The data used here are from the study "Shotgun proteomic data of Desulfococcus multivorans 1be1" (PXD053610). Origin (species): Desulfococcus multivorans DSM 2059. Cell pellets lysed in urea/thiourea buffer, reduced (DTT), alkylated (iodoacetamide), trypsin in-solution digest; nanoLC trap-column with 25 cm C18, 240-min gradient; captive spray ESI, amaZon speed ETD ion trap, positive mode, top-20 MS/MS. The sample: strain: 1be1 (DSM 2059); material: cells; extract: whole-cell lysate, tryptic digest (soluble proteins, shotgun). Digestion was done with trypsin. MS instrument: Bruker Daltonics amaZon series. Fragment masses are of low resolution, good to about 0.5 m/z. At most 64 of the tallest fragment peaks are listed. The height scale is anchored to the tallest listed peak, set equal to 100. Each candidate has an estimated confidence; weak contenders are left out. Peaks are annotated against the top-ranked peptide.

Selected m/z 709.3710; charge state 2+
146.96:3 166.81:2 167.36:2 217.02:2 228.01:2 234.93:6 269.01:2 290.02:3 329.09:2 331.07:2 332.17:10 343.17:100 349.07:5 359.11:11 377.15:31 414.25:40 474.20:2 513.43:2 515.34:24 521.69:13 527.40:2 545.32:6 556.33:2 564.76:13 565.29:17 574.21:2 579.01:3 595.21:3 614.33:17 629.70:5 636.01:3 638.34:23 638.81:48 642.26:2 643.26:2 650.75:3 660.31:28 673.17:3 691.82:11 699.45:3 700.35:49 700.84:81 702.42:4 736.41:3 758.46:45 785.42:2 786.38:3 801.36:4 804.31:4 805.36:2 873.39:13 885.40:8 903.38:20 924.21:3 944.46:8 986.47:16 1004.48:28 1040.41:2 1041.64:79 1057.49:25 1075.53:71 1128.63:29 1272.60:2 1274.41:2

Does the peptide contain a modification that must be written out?
No, none to report.

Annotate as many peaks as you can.
290.02 = b3, 343.17 = y3, 359.11 = b4-H2O, 377.15 = b4, 414.25 = y4, 474.20 = b5, 515.34 = y5, 521.69 = y11++, 527.40 = b6-H2O, 545.32 = b6, 565.29 = y12++, 614.33 = y6, 638.81 = y13++, 642.26 = b7-H2O, 643.26 = b7-NH3, 660.31 = b7, 699.45 = b8-H2O, 700.84 = precursor-H2O++, 758.46 = y8, 786.38 = b9-H2O, 804.31 = b9, 805.36 = b9 isotope, 873.39 = y9, 885.40 = b10-H2O, 903.38 = b10, 944.46 = y10, 986.47 = b11-H2O, 1004.48 = b11, 1041.64 = y11, 1057.49 = b12-H2O, 1075.53 = b12, 1128.63 = y12

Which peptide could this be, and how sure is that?
  AAFSPADGSVTAPVK [0.99]

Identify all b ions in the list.
b3, b4, b5, b6, b7, b9, b10, b11 and b12.

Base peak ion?
The signal at m/z 343.17 is annotated y3: the last 3 residues (PVK), charge 1+.

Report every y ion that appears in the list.
y3, y4, y5, y6, y8, y9, y10, y11, y12 and y13.